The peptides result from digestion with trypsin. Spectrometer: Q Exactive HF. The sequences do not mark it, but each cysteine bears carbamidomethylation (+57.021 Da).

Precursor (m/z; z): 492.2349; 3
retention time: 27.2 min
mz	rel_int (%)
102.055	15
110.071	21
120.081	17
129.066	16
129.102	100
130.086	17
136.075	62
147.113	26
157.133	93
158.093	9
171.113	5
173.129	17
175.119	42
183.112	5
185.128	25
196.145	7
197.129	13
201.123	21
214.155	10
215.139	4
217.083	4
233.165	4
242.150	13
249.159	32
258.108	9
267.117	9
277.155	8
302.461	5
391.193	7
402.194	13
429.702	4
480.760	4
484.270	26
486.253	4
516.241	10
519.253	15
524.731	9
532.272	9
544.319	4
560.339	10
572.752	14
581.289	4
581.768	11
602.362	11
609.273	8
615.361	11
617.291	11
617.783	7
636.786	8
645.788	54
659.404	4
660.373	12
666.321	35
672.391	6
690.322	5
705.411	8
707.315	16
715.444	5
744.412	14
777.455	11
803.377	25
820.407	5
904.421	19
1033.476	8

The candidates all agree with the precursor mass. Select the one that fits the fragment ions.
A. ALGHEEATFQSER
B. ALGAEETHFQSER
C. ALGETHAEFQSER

B
Counting the matched b and y ions gives 8 for A, 12 for B and 8 for C.

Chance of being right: 0.99
Ion assignments: y1 175.119, y3 391.193, y4 519.253, y5 666.321, y6 803.377, y6++ 402.194, y7 904.421, y8 1033.476, y9++ 581.768, y11++ 645.788, b2 185.128, b3 242.150, y1-NH3 158.093, y9-H2O++ 572.752, y11-H2O++ 636.786, a2 157.133, a3 214.155, internal GA 129.066, internal LG 171.113, internal SE 217.083, internal GAE 258.108, E immonium 102.055, H immonium 110.071, F immonium 120.081